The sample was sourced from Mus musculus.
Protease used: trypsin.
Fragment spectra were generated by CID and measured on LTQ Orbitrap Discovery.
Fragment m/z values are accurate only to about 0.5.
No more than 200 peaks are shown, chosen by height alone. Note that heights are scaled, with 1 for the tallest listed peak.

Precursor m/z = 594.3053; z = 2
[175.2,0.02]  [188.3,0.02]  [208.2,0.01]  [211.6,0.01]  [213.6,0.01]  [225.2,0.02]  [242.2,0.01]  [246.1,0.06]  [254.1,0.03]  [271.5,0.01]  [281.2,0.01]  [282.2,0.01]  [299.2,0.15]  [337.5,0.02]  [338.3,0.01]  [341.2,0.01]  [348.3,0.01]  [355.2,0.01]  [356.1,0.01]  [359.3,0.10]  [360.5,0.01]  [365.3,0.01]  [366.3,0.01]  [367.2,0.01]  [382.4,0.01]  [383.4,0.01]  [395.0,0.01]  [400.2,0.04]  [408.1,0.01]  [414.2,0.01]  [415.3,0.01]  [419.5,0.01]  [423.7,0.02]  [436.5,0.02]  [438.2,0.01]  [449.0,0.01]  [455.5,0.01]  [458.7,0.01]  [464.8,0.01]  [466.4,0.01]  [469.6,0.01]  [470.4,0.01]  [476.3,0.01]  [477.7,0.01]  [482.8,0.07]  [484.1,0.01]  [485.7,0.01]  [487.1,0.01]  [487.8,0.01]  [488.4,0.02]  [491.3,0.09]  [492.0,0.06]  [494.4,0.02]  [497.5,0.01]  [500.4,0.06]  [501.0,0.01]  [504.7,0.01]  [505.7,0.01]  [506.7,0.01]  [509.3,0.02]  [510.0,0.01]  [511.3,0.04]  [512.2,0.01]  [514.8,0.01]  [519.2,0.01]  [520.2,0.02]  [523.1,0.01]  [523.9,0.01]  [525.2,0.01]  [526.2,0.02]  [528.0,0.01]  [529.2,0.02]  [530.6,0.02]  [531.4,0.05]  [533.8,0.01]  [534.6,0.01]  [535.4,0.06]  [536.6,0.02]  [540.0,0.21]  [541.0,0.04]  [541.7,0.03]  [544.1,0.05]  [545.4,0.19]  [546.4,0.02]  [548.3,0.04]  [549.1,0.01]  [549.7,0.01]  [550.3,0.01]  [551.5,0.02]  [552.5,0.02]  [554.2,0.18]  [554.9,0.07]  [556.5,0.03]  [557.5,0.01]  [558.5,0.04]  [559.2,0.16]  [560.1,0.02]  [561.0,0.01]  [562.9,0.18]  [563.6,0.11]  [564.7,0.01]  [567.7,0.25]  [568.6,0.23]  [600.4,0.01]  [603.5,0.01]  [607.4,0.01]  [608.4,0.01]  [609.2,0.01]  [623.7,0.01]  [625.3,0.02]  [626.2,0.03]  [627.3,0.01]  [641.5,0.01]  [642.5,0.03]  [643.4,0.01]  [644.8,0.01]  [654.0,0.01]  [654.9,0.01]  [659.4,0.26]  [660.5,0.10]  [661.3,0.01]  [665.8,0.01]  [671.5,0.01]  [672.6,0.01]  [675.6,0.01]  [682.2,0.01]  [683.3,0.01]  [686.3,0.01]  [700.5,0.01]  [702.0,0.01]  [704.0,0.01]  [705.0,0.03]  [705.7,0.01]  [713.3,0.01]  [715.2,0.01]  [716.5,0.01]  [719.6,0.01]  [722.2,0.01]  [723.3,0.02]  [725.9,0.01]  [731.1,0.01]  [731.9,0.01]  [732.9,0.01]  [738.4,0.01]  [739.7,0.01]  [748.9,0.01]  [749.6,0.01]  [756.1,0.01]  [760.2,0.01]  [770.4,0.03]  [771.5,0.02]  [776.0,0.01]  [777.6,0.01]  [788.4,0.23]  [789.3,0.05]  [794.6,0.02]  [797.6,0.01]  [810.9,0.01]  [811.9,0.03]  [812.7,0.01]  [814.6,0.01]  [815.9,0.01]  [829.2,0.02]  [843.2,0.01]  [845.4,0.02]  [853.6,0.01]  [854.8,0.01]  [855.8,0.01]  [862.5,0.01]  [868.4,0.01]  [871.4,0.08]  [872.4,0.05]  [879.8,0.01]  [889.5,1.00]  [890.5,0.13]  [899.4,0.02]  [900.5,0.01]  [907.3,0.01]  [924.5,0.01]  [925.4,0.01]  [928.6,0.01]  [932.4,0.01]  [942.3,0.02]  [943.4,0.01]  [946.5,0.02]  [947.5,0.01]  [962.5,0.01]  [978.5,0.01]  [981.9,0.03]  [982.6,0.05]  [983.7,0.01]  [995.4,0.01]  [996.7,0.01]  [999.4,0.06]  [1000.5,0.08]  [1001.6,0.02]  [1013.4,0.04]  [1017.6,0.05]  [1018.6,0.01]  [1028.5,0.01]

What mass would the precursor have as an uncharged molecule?
Computed: 1186.596 Da. Method: (m/z − 1.00728) × 2.

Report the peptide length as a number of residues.
The peptide has 10 residues.

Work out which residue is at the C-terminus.
The residue is arginine (R).

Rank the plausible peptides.
(cam)-LQTENGELAR
ID confidence: 0.85

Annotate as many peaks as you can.
246.1 y2, 299.2 b2, 359.3 y3, 360.5 y3 isotope, 400.2 b3, 509.3 y9^2, 511.3 b4-H2O, 512.2 b4-H2O isotope, 529.2 b4, 545.4 y5, 546.4 y5 isotope, 625.3 b5-H2O, 642.5 y6-NH3, 659.4 y6, 660.5 y6 isotope, 770.4 y7-H2O, 771.5 y7-H2O isotope, 788.4 y7, 789.3 y7 isotope, 871.4 y8-H2O, 889.5 y8, 890.5 y8 isotope, 1000.5 y9-NH3, 1001.6 y9-NH3 isotope, 1017.6 y9, 1018.6 y9 isotope

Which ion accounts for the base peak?
The identity of the m/z 889.5 peak is y8: the last 8 residues (TENGELAR), charge 1+.